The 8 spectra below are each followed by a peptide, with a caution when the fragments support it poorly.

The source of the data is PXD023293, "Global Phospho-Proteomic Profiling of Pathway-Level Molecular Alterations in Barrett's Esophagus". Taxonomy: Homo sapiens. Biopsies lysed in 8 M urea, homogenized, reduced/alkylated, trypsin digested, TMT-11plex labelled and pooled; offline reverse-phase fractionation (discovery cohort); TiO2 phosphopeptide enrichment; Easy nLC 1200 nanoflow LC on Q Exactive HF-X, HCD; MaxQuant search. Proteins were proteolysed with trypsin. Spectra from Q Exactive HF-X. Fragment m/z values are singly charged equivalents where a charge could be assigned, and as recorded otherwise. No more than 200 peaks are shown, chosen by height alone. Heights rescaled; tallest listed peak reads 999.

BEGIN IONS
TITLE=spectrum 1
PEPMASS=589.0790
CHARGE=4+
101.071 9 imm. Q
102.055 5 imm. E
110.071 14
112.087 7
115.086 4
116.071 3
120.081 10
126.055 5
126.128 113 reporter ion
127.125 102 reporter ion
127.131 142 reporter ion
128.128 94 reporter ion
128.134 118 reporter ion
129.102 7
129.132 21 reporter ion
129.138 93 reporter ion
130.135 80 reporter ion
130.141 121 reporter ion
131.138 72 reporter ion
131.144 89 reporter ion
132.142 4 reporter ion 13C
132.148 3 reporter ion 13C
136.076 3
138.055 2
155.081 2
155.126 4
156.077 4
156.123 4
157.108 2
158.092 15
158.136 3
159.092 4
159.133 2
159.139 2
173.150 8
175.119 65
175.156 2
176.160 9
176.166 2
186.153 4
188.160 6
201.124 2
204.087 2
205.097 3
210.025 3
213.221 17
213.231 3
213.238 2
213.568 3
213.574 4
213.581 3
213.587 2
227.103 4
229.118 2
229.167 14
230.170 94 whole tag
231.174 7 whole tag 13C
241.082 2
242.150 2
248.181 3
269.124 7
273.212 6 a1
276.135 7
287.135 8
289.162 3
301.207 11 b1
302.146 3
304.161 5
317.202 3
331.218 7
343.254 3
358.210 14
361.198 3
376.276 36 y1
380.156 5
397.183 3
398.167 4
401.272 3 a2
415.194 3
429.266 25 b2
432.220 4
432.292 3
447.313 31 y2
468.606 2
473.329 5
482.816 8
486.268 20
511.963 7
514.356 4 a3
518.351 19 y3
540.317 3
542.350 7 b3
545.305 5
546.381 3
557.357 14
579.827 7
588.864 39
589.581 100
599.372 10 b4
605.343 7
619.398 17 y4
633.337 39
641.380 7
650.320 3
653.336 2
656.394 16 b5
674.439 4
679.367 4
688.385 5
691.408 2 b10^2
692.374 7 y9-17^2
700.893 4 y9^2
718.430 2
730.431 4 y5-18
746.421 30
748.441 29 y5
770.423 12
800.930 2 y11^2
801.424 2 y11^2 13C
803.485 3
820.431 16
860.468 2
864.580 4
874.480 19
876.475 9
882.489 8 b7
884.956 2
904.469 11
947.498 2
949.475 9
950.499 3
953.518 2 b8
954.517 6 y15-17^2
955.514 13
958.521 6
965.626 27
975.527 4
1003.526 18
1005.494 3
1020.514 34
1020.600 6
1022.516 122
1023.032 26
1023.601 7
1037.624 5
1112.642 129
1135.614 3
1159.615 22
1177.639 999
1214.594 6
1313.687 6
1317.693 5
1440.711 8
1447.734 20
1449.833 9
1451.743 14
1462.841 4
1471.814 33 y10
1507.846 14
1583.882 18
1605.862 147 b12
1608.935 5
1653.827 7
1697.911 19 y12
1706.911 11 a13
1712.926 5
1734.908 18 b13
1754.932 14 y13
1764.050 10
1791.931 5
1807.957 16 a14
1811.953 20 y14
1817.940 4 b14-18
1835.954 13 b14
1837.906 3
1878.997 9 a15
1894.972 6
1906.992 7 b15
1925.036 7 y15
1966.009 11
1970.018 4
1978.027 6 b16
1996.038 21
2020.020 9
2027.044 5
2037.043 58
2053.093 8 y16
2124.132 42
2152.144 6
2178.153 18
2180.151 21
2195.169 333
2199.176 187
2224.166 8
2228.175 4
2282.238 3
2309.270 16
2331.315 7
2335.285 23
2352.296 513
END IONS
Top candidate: (+229.16)-AQLGGPEAAK(+229.16)SDETAAK(+229.16), carrying a sodium ion in place of a proton (+21.982 Da) at an undetermined site
Est. probability: 40%

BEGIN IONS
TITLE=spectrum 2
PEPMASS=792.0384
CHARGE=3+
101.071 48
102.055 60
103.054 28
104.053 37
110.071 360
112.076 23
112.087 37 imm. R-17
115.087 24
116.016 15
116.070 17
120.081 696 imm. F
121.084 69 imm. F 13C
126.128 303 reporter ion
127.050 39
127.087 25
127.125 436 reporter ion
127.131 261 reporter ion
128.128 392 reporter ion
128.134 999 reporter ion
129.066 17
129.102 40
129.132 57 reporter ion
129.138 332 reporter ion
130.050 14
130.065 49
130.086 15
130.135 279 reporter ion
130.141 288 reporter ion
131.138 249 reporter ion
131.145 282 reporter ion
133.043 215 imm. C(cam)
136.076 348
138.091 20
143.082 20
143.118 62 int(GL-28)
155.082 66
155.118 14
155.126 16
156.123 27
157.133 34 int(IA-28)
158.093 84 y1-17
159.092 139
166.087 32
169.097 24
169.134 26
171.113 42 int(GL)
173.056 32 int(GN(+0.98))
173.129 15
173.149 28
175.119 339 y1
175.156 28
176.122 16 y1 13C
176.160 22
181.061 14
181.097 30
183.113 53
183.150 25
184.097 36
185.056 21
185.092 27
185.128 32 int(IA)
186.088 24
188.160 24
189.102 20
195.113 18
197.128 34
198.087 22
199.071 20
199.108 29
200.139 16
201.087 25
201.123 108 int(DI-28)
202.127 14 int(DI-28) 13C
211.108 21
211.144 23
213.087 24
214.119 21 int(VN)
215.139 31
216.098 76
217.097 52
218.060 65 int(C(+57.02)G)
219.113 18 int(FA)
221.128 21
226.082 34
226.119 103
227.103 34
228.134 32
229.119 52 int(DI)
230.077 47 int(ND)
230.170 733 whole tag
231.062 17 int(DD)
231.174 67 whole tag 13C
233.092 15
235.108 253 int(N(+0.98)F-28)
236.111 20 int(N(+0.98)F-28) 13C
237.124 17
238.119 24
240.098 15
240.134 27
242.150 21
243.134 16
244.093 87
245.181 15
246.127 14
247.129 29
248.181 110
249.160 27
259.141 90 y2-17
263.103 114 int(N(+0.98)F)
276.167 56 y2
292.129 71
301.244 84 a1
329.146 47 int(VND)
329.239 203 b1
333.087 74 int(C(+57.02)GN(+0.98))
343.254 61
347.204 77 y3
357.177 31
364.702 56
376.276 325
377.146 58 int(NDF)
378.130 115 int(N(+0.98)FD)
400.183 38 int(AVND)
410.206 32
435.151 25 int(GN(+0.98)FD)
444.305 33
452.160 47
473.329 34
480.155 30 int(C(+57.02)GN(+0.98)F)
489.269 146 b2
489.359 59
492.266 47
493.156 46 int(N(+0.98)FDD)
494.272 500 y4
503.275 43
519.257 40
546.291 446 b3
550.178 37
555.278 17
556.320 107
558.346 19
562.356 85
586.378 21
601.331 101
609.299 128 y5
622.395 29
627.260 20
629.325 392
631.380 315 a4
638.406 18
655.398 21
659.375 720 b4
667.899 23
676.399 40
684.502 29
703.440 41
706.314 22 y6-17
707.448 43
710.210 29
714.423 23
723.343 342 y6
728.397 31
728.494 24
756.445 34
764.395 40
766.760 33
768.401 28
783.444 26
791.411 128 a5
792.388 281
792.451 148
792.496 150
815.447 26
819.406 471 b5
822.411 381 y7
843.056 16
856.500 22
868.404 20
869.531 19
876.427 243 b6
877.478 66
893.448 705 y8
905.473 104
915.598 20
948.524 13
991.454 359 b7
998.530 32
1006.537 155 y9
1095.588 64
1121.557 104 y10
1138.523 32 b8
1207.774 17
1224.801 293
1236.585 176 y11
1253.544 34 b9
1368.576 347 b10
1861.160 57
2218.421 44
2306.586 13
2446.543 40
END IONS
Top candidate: (+229.16)-VC(+57.02)GLC(+57.02)GN(+0.98)FDDIAVNDFATR
Est. probability: 99%
Monoisotopic mass: 2373.0932 Da
Mass error: +0.1 ppm
Intensity explained: 68%
Backbone bonds with an ion: 18 of 18
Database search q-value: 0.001

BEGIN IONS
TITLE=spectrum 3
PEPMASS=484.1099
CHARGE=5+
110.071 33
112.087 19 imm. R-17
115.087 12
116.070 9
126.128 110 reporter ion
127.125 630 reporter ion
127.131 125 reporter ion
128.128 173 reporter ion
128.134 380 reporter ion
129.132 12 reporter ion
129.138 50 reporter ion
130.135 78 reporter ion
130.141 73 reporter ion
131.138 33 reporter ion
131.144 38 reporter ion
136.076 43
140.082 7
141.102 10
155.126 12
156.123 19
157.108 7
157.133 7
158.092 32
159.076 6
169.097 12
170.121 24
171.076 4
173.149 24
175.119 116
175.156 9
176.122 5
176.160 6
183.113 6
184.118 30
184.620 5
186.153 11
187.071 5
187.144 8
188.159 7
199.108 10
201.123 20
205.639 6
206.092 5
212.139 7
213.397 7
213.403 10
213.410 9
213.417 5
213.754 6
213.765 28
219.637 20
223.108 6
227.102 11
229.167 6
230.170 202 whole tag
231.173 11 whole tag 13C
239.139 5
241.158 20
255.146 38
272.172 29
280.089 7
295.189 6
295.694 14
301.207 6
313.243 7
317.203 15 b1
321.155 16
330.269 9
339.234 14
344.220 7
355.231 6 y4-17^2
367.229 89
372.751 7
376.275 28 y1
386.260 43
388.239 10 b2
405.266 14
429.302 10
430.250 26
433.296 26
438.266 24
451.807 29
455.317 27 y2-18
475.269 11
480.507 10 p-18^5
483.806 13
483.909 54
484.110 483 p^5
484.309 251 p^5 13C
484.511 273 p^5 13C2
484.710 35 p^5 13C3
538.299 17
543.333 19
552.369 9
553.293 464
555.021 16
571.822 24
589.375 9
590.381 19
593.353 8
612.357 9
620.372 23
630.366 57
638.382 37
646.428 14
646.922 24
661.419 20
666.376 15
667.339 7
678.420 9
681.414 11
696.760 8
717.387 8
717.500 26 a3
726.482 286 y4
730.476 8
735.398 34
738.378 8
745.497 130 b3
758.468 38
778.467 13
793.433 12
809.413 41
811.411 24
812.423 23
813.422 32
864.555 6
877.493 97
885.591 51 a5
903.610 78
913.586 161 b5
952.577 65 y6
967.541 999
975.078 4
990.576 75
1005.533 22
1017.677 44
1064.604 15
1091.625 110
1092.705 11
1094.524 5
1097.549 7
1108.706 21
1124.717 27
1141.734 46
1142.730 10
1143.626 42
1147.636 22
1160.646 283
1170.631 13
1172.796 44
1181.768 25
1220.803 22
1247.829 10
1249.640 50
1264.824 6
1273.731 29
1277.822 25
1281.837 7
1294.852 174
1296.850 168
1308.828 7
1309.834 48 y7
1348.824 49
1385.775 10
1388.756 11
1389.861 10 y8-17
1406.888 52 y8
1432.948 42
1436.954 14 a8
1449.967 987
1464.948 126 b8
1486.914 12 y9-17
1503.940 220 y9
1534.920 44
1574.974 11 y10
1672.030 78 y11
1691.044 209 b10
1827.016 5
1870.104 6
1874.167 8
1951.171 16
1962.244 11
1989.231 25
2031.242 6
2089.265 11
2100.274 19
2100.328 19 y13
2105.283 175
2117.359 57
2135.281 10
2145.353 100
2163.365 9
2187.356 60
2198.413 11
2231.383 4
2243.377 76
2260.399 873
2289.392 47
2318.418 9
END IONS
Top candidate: (+229.16)-SAK(+229.16)PAPPK(+229.16)PEPRPK(+229.16)
Est. probability: 99%
Monoisotopic mass: 2415.5137 Da
Mass error: -0.3 ppm
Intensity explained: 38%
Backbone bonds with an ion: 10 of 13
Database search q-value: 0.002

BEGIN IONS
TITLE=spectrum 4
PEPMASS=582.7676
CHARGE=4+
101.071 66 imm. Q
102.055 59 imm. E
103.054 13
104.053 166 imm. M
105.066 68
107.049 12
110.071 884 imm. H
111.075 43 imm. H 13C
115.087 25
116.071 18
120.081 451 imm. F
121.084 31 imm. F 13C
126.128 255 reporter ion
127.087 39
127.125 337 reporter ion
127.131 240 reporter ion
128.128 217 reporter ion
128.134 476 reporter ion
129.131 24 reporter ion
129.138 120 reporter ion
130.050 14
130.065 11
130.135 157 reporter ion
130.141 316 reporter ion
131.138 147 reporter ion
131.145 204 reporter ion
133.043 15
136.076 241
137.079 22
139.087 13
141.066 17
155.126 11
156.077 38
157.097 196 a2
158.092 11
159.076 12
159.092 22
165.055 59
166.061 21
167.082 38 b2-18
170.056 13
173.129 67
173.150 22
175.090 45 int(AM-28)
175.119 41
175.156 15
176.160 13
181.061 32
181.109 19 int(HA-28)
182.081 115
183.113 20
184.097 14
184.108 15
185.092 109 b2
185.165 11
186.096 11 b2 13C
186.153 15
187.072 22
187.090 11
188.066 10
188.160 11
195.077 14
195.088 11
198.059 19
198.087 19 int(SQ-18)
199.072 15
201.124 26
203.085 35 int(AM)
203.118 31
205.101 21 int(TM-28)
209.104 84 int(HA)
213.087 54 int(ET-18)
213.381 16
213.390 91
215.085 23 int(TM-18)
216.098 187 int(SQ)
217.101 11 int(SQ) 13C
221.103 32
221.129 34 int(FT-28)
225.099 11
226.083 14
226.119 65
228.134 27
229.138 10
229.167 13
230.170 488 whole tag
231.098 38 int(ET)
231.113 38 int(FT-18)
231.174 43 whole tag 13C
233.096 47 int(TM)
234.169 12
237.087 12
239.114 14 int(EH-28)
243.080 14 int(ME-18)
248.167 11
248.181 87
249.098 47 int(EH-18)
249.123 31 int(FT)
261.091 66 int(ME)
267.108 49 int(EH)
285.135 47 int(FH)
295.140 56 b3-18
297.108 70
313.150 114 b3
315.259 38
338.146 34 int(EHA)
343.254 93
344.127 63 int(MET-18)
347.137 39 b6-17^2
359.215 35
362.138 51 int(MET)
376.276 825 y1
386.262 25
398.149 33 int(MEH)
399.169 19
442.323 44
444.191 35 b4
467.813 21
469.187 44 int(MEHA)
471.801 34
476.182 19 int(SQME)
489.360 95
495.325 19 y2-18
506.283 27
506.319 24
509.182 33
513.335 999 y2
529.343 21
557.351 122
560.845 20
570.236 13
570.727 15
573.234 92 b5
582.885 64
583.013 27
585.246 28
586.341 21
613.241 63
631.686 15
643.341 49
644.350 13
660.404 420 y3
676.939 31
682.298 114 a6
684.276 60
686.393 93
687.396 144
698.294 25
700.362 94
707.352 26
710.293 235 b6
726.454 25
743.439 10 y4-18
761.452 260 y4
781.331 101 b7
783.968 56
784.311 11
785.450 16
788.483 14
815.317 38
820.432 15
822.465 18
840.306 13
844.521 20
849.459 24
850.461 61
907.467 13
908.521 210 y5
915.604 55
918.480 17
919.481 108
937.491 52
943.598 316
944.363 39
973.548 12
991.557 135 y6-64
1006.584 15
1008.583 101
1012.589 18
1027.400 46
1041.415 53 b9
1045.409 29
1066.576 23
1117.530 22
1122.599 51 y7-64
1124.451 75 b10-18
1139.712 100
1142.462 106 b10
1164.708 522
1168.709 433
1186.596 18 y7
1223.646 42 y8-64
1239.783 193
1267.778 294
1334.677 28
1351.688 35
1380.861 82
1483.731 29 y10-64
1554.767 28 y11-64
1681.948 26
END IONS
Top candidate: PSQMEHAMETMM(+15.99)FTFHK(+229.16)
Est. probability: 55%
Could also be: PSQMEHAMETM(+15.99)MFTFHK(+229.16), probability 40%
Same sequence; the site is what is uncertain.

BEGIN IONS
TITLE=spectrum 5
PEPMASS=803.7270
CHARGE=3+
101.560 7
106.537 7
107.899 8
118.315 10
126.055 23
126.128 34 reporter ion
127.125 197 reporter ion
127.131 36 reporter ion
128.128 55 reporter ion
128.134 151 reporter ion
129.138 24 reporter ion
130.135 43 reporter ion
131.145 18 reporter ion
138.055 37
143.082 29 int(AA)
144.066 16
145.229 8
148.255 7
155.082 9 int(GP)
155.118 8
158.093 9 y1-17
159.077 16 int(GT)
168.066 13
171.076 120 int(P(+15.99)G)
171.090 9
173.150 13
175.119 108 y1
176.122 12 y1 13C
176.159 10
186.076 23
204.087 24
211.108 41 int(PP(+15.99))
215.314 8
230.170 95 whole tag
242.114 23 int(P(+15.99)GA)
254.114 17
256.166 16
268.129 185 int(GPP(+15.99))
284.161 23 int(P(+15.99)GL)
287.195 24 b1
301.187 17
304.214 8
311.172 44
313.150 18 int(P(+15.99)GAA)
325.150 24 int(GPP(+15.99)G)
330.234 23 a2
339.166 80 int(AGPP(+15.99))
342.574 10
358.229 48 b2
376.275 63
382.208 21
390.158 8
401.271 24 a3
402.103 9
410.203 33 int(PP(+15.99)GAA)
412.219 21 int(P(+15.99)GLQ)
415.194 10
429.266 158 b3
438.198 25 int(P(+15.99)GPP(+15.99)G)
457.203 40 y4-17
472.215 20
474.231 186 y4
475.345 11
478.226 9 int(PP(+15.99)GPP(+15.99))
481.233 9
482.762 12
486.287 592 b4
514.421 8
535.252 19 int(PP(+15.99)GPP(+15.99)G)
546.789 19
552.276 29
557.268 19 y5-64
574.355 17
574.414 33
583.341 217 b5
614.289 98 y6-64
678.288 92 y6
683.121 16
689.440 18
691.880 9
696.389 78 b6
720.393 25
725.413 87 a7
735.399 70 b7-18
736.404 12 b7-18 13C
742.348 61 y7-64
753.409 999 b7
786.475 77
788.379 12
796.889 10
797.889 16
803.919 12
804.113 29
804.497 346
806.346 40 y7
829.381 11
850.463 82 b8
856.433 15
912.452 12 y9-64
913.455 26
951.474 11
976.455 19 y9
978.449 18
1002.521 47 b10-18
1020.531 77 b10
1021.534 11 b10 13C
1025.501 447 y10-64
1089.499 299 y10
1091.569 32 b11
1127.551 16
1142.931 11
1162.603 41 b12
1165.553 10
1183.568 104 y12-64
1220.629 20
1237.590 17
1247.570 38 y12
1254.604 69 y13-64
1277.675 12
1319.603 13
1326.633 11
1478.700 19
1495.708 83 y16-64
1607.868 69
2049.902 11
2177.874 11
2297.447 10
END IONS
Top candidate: (+229.16)-GAAGPP(+15.99)GPP(+15.99)GAAGTP(+15.99)GLQGM(+15.99)P(+15.99)GER
Est. probability: 75%

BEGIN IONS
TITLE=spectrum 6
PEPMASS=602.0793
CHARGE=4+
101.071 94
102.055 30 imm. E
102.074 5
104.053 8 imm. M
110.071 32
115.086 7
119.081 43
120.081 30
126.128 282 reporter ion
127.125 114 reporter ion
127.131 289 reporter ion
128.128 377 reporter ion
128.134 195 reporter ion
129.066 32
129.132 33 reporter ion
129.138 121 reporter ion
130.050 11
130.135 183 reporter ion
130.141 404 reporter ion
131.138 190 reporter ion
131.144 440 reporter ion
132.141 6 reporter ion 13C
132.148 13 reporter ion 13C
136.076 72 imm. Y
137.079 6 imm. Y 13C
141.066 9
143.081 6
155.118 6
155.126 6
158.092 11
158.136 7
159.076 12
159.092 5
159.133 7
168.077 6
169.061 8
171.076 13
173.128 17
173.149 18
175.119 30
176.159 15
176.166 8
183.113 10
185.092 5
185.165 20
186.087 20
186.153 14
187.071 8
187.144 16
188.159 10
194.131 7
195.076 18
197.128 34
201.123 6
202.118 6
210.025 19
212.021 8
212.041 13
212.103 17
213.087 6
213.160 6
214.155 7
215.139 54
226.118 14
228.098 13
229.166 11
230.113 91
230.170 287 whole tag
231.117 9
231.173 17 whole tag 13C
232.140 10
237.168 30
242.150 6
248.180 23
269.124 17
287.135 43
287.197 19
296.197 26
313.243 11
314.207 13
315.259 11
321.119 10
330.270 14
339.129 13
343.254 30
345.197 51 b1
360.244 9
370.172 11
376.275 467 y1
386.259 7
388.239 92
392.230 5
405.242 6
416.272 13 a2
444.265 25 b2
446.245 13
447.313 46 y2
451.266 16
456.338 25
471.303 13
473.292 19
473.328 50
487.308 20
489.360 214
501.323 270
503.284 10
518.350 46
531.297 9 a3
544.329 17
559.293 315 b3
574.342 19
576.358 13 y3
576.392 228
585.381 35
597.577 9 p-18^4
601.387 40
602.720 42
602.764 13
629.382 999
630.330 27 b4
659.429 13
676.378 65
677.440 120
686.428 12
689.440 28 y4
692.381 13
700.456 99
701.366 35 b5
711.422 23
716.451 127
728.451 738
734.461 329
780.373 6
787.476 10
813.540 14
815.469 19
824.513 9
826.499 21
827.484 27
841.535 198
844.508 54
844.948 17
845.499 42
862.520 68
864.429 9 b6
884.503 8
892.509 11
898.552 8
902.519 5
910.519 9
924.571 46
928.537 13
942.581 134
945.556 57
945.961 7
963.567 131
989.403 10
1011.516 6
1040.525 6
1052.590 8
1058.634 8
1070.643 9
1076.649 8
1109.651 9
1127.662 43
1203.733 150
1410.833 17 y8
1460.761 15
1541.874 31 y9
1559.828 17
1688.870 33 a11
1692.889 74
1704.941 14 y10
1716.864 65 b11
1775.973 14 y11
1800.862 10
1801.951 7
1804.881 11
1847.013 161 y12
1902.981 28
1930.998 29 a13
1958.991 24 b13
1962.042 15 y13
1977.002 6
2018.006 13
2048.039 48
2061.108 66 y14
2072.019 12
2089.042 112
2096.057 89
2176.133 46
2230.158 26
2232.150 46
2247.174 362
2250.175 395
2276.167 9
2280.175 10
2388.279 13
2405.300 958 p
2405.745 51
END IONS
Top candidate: (+229.16)-DVDAAYMNK(+229.16)VELEAK(+229.16) with a sodium ion in place of a proton (+21.982 Da); the site is not settled
Est. probability: 90%

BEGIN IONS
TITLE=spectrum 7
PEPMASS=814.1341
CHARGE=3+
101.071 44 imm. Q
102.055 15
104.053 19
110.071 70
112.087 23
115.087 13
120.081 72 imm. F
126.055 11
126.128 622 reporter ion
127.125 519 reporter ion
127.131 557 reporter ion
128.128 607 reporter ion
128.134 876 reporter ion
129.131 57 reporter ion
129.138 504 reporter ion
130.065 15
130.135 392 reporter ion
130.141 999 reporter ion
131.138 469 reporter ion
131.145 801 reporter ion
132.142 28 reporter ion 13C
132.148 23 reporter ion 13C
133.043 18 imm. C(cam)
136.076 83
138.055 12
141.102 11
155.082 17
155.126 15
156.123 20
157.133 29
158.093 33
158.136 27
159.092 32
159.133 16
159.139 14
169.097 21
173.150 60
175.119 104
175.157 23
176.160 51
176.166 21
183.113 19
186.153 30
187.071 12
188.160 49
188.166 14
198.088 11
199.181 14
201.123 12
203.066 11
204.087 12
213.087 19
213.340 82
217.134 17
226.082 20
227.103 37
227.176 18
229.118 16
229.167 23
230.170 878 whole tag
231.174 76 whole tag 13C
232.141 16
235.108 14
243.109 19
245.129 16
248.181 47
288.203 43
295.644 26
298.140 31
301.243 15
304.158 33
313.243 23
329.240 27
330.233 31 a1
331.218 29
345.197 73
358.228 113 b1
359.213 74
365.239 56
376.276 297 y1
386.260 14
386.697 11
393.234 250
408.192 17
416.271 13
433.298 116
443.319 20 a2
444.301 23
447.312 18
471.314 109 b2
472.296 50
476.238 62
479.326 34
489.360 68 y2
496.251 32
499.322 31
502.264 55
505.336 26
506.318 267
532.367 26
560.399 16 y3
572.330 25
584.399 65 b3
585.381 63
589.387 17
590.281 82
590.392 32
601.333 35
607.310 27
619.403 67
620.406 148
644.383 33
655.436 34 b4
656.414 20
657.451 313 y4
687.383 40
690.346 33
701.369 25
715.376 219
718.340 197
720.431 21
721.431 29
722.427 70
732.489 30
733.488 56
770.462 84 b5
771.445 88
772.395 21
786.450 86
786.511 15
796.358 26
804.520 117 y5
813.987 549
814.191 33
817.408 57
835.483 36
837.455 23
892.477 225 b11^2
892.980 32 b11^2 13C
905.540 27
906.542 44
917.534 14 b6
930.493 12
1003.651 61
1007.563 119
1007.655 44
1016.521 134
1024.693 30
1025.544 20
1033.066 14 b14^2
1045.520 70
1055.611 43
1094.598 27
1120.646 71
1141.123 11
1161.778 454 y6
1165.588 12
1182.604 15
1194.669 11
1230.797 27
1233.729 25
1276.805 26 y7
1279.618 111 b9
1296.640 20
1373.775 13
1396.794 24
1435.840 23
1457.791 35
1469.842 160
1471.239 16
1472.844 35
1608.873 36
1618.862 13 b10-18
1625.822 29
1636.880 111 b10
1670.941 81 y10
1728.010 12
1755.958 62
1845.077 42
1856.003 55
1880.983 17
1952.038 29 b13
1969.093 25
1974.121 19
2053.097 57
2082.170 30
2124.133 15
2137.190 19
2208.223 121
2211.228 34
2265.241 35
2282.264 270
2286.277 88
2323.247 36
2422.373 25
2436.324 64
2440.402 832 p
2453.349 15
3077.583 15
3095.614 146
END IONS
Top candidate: (+229.16)-QLLADFSC(+57.02)N(+0.98)K(+229.16)FPAIK(+229.16)
Est. probability: 99%
Monoisotopic mass: 2439.3804 Da
Mass error: +0.0 ppm
Intensity explained: 59%
Backbone bonds with an ion: 13 of 14

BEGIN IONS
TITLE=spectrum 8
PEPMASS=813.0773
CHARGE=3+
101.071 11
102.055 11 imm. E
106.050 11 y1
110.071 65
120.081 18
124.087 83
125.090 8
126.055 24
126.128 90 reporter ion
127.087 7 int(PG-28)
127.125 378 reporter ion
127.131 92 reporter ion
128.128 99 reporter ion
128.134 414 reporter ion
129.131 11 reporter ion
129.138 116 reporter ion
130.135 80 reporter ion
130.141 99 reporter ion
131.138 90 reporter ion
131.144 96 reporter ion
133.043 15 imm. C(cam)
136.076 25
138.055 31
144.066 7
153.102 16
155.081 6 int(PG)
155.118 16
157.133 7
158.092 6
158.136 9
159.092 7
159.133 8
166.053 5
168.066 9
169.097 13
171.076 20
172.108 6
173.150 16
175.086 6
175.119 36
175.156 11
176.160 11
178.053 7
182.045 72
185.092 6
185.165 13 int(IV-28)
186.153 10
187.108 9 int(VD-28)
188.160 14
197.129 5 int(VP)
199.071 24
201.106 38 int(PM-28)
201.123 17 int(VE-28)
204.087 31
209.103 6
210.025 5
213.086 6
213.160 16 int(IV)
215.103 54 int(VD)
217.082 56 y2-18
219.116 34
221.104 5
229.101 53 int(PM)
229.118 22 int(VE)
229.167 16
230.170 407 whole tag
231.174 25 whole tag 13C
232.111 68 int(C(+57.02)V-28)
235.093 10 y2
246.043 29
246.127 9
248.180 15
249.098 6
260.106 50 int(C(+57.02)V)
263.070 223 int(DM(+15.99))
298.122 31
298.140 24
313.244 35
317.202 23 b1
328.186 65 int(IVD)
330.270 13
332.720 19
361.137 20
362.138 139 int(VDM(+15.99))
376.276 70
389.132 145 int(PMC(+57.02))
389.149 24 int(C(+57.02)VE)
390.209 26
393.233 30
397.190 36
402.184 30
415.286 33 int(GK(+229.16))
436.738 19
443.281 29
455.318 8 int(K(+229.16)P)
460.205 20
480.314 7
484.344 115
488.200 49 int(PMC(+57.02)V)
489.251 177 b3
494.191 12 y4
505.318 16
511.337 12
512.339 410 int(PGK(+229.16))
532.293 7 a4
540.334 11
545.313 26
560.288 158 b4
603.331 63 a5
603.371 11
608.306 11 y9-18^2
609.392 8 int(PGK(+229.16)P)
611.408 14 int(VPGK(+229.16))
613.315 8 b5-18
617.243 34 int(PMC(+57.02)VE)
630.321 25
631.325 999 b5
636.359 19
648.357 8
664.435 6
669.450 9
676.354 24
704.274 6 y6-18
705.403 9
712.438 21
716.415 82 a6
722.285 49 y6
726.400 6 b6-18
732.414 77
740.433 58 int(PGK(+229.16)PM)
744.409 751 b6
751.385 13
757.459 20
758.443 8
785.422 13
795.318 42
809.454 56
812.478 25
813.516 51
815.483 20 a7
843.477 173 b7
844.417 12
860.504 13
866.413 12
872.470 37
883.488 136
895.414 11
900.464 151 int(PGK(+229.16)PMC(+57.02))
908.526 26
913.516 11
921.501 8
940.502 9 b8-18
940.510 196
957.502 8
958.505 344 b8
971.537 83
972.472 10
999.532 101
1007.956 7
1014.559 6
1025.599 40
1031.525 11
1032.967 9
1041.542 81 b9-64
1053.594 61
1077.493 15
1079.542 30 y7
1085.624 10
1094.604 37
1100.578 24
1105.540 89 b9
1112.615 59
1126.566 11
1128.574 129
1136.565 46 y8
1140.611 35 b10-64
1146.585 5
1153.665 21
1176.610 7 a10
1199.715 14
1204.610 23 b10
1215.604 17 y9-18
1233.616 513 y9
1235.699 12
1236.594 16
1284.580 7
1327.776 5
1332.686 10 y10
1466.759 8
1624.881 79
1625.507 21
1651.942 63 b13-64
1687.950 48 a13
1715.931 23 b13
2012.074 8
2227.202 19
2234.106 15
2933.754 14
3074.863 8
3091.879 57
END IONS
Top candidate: (+229.16)-SGDAAIVDM(+15.99)VPGK(+229.16)PMC(+57.02)VES
Est. probability: 99%
Monoisotopic mass: 2436.2104 Da
Mass error: -0.2 ppm
Intensity explained: 71%
Backbone bonds with an ion: 15 of 18
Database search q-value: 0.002